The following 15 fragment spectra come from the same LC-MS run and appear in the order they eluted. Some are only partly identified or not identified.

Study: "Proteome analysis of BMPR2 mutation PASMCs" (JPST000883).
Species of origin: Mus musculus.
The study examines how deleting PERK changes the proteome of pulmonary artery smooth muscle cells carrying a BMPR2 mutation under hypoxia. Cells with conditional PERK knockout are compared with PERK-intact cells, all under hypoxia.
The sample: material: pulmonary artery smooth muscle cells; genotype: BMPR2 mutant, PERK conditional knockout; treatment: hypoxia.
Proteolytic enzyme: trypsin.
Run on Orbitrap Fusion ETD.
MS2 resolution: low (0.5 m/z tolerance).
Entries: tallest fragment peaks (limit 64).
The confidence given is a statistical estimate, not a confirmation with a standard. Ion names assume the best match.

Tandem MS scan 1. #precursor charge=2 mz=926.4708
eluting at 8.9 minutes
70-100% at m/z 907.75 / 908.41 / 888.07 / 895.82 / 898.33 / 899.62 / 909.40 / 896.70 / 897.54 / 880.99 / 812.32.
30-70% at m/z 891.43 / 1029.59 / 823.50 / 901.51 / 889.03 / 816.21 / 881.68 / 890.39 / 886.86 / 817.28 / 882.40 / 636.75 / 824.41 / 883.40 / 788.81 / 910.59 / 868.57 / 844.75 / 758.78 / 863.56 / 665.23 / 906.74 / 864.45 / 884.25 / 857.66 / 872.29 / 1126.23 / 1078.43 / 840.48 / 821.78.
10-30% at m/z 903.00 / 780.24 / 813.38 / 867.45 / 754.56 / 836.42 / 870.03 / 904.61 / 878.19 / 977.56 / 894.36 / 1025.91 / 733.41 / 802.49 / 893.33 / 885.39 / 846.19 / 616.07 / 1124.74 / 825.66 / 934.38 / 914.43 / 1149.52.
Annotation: 1029.59 -> b9; 823.50 -> y7; 901.51 -> b8; 824.41 -> y7 13C; 1149.52 -> b10-NH3
First choice: AKQEADEEKHLNQGVR (0.50) or something unlisted (0.50)

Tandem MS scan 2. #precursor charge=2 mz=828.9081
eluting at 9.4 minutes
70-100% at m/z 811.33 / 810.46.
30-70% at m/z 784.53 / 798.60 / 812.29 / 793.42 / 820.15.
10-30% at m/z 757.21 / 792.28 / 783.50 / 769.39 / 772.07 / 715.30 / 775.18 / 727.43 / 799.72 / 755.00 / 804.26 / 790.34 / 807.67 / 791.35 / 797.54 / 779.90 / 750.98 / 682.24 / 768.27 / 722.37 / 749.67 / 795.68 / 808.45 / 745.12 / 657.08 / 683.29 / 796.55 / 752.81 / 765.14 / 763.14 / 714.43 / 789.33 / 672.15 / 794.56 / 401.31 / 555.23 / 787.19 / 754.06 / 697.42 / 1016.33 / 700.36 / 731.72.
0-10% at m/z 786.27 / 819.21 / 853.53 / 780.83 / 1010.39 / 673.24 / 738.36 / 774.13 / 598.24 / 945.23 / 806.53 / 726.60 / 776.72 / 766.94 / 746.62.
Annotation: 820.15 -> parent-H2O++; 804.26 -> y7; 1016.33 -> y9; 853.53 -> b8; 738.36 -> b7
First choice: KTDAPQPDVKDEEGK (0.90)
Precursor mass error: +0.8 ppm

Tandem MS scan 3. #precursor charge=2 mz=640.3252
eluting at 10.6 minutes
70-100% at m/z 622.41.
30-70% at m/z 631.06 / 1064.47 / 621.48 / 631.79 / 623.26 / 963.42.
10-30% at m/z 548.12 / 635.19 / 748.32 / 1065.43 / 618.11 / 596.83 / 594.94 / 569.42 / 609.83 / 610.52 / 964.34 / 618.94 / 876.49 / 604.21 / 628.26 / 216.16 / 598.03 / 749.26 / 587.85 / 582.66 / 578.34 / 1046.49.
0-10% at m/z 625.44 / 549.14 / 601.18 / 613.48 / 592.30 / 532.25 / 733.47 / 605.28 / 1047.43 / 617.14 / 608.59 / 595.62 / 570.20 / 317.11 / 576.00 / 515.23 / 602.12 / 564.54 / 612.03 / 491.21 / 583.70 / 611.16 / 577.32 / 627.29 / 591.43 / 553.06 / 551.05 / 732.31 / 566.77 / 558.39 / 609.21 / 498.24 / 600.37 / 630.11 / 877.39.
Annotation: 631.06 -> parent-H2O++; 1064.47 -> y10; 963.42 -> y9; 548.12 -> y5; 635.19 -> y6; 748.32 -> y7; 1065.43 -> y10 13C; 596.83 -> y11++; 964.34 -> y9 13C; 876.49 -> y8; 628.26 -> b6-NH3; 216.16 -> b2; 749.26 -> y7 13C; 1046.49 -> y10-H2O; 549.14 -> y5 13C; 532.25 -> b5; 1047.43 -> y10-H2O 13C; 317.11 -> b3; 515.23 -> b5-NH3; 491.21 -> y4; 627.29 -> b6-H2O; 732.31 -> b7; 877.39 -> y8 13C
First choice: SKTSQLSGGMQR (0.99)
Precursor mass error: +0.6 ppm

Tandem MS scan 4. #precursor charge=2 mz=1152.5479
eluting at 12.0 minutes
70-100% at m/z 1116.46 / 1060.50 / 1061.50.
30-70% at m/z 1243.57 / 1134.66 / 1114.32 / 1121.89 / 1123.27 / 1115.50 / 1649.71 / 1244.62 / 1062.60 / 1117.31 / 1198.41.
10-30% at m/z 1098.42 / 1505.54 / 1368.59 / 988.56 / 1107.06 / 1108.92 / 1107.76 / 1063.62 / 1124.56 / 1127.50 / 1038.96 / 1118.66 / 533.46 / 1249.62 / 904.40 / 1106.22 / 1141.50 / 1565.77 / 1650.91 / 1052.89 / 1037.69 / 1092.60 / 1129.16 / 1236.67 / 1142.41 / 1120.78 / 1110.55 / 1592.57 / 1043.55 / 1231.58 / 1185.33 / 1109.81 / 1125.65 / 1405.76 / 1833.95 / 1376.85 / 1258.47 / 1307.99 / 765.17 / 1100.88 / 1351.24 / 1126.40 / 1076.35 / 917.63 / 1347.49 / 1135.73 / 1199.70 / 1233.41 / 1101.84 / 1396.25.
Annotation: 1649.71 -> y15; 1505.54 -> y13; 1368.59 -> y12; 988.56 -> y19++; 533.46 -> y4; 1052.89 -> y20++; 1592.57 -> y14; 1833.95 -> y17; 917.63 -> y17++
First choice: AKEAAALGSHGSC(+57.02)SSEVEKETR (0.90)
Precursor mass error: +0.0 ppm

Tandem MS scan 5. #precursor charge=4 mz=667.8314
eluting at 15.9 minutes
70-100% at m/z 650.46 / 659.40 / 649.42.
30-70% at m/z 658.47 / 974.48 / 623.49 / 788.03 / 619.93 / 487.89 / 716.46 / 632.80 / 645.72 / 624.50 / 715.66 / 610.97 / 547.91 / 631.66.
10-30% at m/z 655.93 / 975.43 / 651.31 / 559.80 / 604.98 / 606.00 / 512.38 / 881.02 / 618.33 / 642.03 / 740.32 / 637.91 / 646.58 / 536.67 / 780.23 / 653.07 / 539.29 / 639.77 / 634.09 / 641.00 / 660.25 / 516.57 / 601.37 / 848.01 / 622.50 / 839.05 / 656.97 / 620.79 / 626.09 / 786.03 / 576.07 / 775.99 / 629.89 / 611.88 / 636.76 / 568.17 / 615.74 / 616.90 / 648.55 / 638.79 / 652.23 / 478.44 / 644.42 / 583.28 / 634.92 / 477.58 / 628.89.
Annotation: 974.48 -> y8; 788.03 -> y15++; 619.93 -> b12++; 487.89 -> y8++; 547.91 -> b10++; 975.43 -> y8 13C; 881.02 -> y17++; 848.01 -> b17++; 775.99 -> b15++
First choice: ANQHTVKEDAGSPSQGSPETMQLKK (0.99)
Precursor mass error: +1.6 ppm

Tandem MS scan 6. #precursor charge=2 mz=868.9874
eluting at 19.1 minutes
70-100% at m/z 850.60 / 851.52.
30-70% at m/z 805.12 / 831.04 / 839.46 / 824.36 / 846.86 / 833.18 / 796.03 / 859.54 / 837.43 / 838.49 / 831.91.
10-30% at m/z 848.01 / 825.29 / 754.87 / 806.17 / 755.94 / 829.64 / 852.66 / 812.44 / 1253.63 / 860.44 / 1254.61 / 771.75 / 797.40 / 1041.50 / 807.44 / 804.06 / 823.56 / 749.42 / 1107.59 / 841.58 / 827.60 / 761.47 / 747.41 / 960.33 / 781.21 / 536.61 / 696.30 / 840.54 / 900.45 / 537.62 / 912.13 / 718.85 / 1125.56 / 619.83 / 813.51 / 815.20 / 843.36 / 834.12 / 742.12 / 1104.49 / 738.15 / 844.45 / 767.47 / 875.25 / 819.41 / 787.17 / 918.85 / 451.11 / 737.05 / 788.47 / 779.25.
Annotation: 796.03 -> b13++; 859.54 -> parent-H2O++; 837.43 -> b7; 812.44 -> y13++; 1253.63 -> y10; 1254.61 -> y10 13C; 900.45 -> y7; 819.41 -> b7-H2O
First choice: LLKEHSELQNRLEK (0.90)
Precursor mass error: +1.2 ppm

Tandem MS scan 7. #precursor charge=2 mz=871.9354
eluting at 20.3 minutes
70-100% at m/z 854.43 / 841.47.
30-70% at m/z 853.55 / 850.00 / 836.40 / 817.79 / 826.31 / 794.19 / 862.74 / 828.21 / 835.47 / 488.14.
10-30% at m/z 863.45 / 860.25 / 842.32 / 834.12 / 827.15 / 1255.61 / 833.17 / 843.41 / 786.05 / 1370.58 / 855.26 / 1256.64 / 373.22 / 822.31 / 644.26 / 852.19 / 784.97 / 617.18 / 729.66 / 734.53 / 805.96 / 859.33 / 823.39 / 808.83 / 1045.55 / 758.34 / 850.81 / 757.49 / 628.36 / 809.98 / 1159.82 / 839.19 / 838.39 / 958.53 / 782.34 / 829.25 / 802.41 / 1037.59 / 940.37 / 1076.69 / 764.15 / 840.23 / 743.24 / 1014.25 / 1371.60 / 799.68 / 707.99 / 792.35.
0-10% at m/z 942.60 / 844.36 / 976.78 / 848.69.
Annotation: 862.74 -> parent-H2O++; 488.14 -> b4; 1255.61 -> y11; 1370.58 -> y12; 1256.64 -> y11 13C; 373.22 -> b3; 617.18 -> b5; 628.36 -> y11++; 1371.60 -> y12 13C
First choice: TRDDEPTC(+57.02)GRPLGIR (0.90)
Precursor mass error: +1.9 ppm

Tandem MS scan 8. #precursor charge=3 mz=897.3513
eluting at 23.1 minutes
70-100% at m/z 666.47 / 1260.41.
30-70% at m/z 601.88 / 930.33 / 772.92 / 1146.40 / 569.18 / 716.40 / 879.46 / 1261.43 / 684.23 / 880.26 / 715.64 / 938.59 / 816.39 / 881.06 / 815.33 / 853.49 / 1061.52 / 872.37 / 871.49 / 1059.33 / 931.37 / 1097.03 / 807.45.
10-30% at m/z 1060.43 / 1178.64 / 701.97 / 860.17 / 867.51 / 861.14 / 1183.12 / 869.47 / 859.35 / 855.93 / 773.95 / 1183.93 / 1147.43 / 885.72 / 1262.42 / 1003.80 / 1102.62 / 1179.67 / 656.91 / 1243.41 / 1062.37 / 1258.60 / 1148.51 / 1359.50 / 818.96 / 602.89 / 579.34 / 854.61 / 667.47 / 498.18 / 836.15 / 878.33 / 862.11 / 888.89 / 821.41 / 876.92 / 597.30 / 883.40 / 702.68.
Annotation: 666.47 -> b11++; 1260.41 -> y10; 601.88 -> b10++; 930.33 -> y7; 772.92 -> b13++; 1146.40 -> y9; 569.18 -> y4; 1261.43 -> y10 13C; 684.23 -> y5; 715.64 -> b12++; 938.59 -> b16++; 816.39 -> b14++; 815.33 -> y6; 1061.52 -> b18++; 1059.33 -> y8; 931.37 -> y7 13C; 1097.03 -> b19++; 807.45 -> b14-H2O++; 1178.64 -> b20++; 1147.43 -> y9 13C; 1003.80 -> b17++; 1243.41 -> y10-NH3; 1258.60 -> b21++ or y20-H2O++; 1359.50 -> y11; 498.18 -> y3
First choice: VGRHC(+57.02)EC(+57.02)STDEVNSEDMDAYC(+57.02)R (0.99)
Precursor mass error: +2.2 ppm

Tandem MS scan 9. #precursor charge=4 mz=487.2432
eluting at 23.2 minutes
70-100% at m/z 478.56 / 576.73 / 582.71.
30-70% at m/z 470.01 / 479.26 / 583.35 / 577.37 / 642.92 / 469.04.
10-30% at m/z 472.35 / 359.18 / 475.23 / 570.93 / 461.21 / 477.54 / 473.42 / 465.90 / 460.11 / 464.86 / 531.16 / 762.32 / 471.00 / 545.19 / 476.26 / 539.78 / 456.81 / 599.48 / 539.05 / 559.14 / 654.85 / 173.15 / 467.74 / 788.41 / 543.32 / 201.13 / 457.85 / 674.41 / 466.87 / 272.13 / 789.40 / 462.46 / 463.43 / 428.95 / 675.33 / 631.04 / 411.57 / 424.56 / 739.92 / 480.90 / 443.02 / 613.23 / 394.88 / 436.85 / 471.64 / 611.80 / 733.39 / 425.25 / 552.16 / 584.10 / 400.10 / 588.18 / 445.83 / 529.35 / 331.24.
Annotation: 582.71 -> y17+++; 642.92 -> y13++; 570.93 -> y11++; 539.78 -> b12++; 599.48 -> y12++; 173.15 -> a2; 788.41 -> y15++ or b8-H2O; 201.13 -> b2; 331.24 -> y2
First choice: SLLGYQSGGGSAGEDHVRR (0.98)
Precursor mass error: +1.8 ppm

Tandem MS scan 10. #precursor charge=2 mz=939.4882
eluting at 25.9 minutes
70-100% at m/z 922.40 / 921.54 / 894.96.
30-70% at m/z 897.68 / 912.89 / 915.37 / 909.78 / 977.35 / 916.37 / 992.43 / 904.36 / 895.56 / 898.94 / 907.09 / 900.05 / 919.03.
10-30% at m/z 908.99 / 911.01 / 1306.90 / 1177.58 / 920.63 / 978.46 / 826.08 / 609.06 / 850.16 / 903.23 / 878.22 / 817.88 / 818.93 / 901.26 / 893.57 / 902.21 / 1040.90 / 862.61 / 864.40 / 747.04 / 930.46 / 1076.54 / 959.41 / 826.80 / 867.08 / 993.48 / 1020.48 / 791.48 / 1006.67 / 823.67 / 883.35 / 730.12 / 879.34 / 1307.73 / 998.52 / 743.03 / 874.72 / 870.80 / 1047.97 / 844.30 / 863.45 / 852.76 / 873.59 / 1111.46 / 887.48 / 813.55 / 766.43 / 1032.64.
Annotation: 977.35 -> y9; 1177.58 -> y11; 978.46 -> y9 13C; 878.22 -> y8; 930.46 -> parent-H2O++; 1076.54 -> y10; 883.35 -> b8-H2O or y16++; 879.34 -> y8 13C
First choice: LLC(+57.02)GKETVVTSTTEPSR (0.90)
Precursor mass error: +2.9 ppm

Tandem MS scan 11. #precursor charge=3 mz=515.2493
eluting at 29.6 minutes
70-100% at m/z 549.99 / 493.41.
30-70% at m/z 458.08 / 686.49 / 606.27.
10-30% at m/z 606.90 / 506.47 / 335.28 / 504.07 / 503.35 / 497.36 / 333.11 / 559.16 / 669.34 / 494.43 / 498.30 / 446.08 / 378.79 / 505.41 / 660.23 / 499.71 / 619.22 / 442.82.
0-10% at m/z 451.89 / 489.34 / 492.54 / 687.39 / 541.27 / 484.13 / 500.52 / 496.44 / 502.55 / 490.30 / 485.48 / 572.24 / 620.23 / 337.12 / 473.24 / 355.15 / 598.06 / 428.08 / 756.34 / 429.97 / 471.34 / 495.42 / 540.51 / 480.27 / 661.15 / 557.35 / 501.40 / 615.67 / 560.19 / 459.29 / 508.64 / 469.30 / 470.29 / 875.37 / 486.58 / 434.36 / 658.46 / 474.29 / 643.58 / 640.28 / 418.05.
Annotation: 549.99 -> y12++ or b13++; 493.41 -> y11++; 686.49 -> y15++; 506.47 -> b12++; 497.36 -> b12-H2O++; 559.16 -> b6; 446.08 -> y4 or b5; 572.24 -> y6-H2O; 560.19 -> b6 13C
First choice: GDGSELLAGPGGSAAER (0.35) or something unlisted (0.65)

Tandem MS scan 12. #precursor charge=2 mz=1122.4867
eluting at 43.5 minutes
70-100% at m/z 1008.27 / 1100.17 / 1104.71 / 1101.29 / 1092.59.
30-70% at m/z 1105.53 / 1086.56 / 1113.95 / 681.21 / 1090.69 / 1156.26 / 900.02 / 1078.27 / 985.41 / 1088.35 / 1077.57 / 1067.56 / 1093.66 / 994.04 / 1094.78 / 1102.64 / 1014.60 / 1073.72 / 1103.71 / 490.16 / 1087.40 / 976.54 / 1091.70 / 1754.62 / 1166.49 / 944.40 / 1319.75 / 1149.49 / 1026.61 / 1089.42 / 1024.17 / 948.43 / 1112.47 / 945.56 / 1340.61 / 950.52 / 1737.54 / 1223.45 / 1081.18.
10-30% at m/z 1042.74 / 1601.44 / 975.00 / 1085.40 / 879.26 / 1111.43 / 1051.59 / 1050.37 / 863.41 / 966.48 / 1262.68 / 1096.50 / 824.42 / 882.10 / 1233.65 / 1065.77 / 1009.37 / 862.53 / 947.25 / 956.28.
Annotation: 1092.59 -> y9; 1093.66 -> y9 13C; 994.04 -> y17++; 490.16 -> y4; 1754.62 -> b15; 1149.49 -> y10; 1042.74 -> y18++; 1262.68 -> y11; 862.53 -> y7
First choice: C(+57.02)PPNEHSC(+57.02)LGTELC(+57.02)VPMSR (0.90)
Precursor mass error: -0.1 ppm

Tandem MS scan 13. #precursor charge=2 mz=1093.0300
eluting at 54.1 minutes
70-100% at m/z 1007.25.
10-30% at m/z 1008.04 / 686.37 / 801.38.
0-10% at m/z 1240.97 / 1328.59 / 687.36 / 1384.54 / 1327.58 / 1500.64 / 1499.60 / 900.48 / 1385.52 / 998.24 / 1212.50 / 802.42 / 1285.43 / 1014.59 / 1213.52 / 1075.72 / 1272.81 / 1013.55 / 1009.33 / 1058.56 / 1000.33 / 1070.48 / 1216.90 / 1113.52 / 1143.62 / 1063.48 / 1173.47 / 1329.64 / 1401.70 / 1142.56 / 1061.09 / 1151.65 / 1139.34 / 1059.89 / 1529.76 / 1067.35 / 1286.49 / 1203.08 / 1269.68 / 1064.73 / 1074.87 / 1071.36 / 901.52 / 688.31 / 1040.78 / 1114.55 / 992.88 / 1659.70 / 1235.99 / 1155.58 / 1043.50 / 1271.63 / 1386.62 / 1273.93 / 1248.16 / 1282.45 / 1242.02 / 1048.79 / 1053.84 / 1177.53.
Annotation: 1327.58 -> y12; 1500.64 -> b14-NH3 13C; 1499.60 -> b14-NH3; 900.48 -> y8; 1013.55 -> y9; 901.52 -> y8 13C; 1155.58 -> b10-NH3; 1043.50 -> a9
First choice: KM(+15.99)RNQPSNVTLSSGFM(+15.99)AER (0.90)
Precursor mass error: +1.8 ppm

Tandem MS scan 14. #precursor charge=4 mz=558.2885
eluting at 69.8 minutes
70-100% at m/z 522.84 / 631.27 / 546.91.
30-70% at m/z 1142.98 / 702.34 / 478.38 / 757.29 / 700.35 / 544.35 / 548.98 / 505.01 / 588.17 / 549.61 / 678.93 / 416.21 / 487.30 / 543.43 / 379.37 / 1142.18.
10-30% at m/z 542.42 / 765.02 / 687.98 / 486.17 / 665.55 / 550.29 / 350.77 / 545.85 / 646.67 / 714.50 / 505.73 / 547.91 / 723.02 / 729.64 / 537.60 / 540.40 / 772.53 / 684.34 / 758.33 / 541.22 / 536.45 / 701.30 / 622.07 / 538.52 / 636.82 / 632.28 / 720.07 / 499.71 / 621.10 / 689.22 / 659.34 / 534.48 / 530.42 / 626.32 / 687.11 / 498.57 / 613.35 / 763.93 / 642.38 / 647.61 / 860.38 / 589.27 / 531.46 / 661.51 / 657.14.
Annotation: 631.27 -> b13++; 757.29 -> y7; 700.35 -> y6; 588.17 -> b6; 678.93 -> b14-H2O++; 379.37 -> y7++; 687.98 -> b14++; 486.17 -> y4-H2O; 350.77 -> y6++; 772.53 -> y15++; 758.33 -> y7 13C; 701.30 -> y6 13C; 589.27 -> b6 13C
First choice: GGC(+57.02)EAIVDTGTSLLVGPVEEVK (0.60) or something unlisted (0.40)

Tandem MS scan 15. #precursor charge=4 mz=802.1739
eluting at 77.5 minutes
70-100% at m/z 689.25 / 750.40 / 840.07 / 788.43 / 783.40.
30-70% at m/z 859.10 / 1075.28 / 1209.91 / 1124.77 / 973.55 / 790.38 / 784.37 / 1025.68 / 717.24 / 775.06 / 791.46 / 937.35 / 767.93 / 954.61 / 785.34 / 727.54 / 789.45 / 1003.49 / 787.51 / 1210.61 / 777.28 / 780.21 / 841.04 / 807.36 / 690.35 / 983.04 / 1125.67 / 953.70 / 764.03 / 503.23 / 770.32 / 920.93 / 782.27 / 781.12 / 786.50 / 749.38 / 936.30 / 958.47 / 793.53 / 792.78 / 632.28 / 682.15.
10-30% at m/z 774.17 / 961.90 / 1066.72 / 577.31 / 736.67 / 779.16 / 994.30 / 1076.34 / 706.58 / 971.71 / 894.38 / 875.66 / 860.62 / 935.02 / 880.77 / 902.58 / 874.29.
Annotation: 689.25 -> y7; 788.43 -> y8; 1075.28 -> b21++; 1209.91 -> b24++; 1124.77 -> b22++; 1025.68 -> b20++; 789.45 -> y8 13C; 690.35 -> y7 13C; 503.23 -> y5; 958.47 -> y10; 632.28 -> y6; 961.90 -> b18++; 577.31 -> b5 or b10++
First choice: QGLYDRLPPLPVTPGMEGAGVVVAVGEGVGDR (0.90)
Precursor mass error: +2.0 ppm